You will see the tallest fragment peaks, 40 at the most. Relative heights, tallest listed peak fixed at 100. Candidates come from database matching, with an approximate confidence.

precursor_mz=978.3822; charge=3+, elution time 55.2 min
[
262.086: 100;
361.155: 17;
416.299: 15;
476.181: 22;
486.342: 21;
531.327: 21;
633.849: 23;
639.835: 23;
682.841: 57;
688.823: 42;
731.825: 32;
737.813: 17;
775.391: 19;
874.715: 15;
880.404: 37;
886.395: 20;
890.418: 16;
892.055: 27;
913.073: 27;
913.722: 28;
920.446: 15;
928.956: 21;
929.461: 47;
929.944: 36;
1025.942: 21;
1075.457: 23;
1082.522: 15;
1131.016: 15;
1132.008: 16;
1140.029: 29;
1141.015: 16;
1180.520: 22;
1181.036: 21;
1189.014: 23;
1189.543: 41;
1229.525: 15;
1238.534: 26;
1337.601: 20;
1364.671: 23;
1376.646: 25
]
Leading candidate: NM(ox)VDLVNTHHLHS(ph)S(ph)S(ph)DDEDDRLK (confidence 40%); NM(ox)VDLVNT(ph)HHLHS(ph)S(ph)SDDEDDRLK (confidence 15%); NM(ox)VDLVNT(ph)HHLHS(ph)SS(ph)DDEDDRLK (confidence 15%); NM(ox)VDLVNT(ph)HHLHSS(ph)S(ph)DDEDDRLK (confidence 10%)
Species: Homo sapiens
What each peak is (top candidate):
- 262.086: b2
- 361.155: b3
- 416.299: y3
- 476.181: b4
- 531.327: y4
- 775.391: y6
- 886.395: b8-NH3
- 890.418: y7

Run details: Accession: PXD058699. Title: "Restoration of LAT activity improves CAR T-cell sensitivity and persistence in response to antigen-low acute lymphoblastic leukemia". The biological source of the sample is Homo sapiens. Digest: trypsin. MS instrument: Q Exactive HF-X | fragmentation: HCD.